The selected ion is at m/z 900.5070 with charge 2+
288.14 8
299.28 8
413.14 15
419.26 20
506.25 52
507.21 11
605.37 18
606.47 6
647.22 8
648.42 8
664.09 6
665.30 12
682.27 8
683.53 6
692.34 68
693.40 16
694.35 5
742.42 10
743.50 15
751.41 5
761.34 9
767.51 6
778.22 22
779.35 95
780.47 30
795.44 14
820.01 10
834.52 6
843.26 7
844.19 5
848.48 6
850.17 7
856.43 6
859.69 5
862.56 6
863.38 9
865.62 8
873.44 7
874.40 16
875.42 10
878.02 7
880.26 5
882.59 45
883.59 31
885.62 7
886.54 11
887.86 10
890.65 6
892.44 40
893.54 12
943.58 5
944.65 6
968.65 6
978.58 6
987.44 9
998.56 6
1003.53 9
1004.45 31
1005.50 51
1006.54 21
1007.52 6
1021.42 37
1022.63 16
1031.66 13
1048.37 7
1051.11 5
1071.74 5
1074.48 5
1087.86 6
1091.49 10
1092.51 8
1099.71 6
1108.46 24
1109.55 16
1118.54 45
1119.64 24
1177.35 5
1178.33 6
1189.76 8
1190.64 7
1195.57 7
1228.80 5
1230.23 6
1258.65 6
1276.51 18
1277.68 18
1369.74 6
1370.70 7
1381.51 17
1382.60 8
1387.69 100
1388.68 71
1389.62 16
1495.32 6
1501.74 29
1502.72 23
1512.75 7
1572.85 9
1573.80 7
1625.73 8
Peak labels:
288.14: y(2)
419.26: y(3)
506.25: y(4)
605.37: y(5)
692.34: y(6)
779.35: y(7)
892.44: y(8)
1005.50: y(9)
1118.54: y(10)
1189.76: y(11)
1387.69: y(13)
1501.74: y(14)
751.41: y(14)^2
1572.85: y(15)
413.14: b(4)
682.27: b(7)
795.44: b(8)
1021.42: b(10)
1108.46: b(11)
1195.57: b(12)
1512.75: b(15)
1625.73: b(16)
761.34: y(7)-H2O
874.40: y(8)-H2O
987.44: y(9)-H2O
1369.74: y(13)-H2O
1370.70: y(13)-NH3
742.42: y(14)-H2O^2
665.30: b(7)-NH3
1003.53: b(10)-H2O
1091.49: b(11)-NH3
507.21: y(4) isotope
606.47: y(5) isotope
693.40: y(6) isotope
780.47: y(7) isotope
893.54: y(8) isotope
1006.54: y(9) isotope
1092.51: b(11)-NH3 isotope
1109.55: b(11) isotope
1119.64: y(10) isotope
1190.64: y(11) isotope
1388.68: y(13) isotope
1502.72: y(14) isotope
1573.80: y(15) isotope
Peptide call: NLANPTALLLSSVSMLR (almost certain, 99%)
Formula: C78H138N22O24S; Error: +1.1 ppm; Intensity explained: 65%; Cleavages seen: 14 of 16; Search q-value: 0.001

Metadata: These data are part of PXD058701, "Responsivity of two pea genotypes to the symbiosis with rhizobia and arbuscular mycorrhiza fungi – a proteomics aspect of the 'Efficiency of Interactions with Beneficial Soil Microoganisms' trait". The sample was prepared from Lathyrus oleraceus. Sample details: strain: k-8274 (cv. Vendevil, highly responsive); material: root; treatment: Rhizobium leguminosarum bv. viciae RCAM 1026 + arbuscular mycorrhizal fungi; time: 4 weeks growth; medium: non-sterile soil. Protease for the digest: trypsin. Data were collected with CID fragmentation on LTQ Orbitrap. Fragment tolerance: 0.5 m/z.